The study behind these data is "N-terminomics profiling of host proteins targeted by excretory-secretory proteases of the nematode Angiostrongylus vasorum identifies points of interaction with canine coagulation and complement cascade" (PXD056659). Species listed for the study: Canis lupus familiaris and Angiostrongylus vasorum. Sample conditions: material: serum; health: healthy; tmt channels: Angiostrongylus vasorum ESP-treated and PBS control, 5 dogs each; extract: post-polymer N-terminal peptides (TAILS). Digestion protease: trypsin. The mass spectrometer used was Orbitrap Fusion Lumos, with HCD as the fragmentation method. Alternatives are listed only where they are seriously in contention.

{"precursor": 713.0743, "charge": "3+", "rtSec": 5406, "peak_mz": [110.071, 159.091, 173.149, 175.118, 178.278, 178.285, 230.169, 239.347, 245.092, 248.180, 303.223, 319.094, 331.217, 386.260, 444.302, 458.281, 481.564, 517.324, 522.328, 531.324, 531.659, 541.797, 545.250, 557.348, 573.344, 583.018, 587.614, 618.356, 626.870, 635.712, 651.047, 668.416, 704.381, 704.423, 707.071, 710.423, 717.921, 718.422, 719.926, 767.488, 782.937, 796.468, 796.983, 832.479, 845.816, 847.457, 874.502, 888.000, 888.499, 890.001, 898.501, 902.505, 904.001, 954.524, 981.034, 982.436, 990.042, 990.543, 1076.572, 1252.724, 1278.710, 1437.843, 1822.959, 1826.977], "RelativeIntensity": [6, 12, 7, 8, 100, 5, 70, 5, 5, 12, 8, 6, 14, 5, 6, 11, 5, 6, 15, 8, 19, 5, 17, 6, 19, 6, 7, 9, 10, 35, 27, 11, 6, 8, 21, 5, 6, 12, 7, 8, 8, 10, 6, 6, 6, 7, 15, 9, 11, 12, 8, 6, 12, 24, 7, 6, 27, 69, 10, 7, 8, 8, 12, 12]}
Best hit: [TMT6plex]-TLEMK[TMT6plex]SSK[TMT6plex]PGWW
ID confidence: 99%
Chemical formula: C91[13C]12H160N19[15N]3O24S | Calculated monoisotopic mass: 2136.2010 Da | Bonds covered: 7 of 11 | Neutral mass: 2136.201 Da
Labelled peaks:
ion	m/z
Imm-W	159.09
cleaved tag	230.17
a1	303.22
b1	331.22
b2	444.30
b5 2+	531.32
y4	545.25
b3	573.34
b7 2+	618.36
b4	704.38
precursor-H2O 3+	707.07
y9 2+	782.94
b8 2+	796.98
y10 2+	847.46
y5	902.51
y11 2+	904.00
y7	1076.57